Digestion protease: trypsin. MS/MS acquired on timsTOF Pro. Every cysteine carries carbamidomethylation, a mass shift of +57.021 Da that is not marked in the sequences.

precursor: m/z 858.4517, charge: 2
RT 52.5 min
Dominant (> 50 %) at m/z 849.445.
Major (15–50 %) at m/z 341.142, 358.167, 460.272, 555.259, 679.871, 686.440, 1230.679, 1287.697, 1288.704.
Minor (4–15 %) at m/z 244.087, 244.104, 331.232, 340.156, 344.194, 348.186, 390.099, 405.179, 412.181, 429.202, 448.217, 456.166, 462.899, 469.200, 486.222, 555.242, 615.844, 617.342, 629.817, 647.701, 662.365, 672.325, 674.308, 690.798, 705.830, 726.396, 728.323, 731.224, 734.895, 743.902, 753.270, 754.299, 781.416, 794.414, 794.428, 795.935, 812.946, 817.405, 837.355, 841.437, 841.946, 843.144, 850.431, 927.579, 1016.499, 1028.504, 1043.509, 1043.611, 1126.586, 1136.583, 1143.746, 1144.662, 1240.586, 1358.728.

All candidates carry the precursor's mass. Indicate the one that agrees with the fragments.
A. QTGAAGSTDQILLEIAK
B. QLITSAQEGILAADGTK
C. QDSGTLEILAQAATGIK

Answer: A, QTGAAGSTDQILLEIAK. The b and y ion matches total 15 for A, 1 for B and 1 for C.

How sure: firm
Explained peaks:
331.232,y3
460.272,y4
686.440,y6
927.579,y8
1230.679,y11
615.844,y11 2+
1287.697,y12
1358.728,y13
679.871,y13 2+
743.902,y15 2+
794.428,y16 2+
358.167,b4
429.202,b5
486.222,b6
674.308,b8
734.895,y15-H2O 2+
340.156,b4-H2O
341.142,b4-NH3
412.181,b5-NH3
469.200,b6-NH3
555.259,b7-H2O
849.445,precursor-H2O 2+
1288.704,y12 M+1